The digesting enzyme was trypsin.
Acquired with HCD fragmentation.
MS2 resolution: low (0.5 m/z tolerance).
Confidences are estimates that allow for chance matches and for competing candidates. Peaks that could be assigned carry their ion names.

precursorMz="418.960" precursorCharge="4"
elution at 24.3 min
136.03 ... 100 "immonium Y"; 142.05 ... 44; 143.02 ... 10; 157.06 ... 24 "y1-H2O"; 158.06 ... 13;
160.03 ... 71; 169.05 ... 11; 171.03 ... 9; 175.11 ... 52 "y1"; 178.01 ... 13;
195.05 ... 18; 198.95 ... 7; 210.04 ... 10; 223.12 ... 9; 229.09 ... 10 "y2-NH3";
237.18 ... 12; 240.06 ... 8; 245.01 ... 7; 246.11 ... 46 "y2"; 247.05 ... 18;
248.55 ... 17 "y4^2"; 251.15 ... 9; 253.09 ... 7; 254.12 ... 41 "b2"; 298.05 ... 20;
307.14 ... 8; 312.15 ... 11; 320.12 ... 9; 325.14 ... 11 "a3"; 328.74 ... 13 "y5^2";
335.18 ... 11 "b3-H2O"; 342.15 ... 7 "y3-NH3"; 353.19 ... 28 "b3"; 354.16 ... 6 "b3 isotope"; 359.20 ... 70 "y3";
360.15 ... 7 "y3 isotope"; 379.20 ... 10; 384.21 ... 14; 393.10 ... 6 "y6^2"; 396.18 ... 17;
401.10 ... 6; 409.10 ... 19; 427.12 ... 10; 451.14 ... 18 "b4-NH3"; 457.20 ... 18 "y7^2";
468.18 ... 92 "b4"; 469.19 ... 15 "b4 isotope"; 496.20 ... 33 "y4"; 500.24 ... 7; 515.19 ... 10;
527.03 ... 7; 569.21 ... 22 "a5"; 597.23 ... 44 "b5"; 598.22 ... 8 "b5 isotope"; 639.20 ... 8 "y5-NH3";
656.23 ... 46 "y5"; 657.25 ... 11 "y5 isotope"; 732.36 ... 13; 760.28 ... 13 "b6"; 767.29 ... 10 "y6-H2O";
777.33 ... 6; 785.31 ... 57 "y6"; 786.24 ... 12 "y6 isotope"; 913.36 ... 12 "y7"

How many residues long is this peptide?
13 residues.

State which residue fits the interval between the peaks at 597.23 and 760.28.
The gap amounts to 163.05; the matching residue is tyrosine (Y) at residue mass 163.06.

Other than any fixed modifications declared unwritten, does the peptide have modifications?
Yes, modified as follows: carbamidomethylation on C9.

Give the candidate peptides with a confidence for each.
RPVDEYKEC(cam)HLAR
ID confidence: 0.99

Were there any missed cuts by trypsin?
The chain stayed uncut after K7, which makes 1.

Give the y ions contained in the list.
y1, y2, y3, y4, y5, y6 and y7.

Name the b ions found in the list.
b2, b3, b4, b5 and b6.

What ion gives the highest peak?
The peak at m/z 136.03 is assigned to immonium Y, which represents the immonium ion of tyrosine.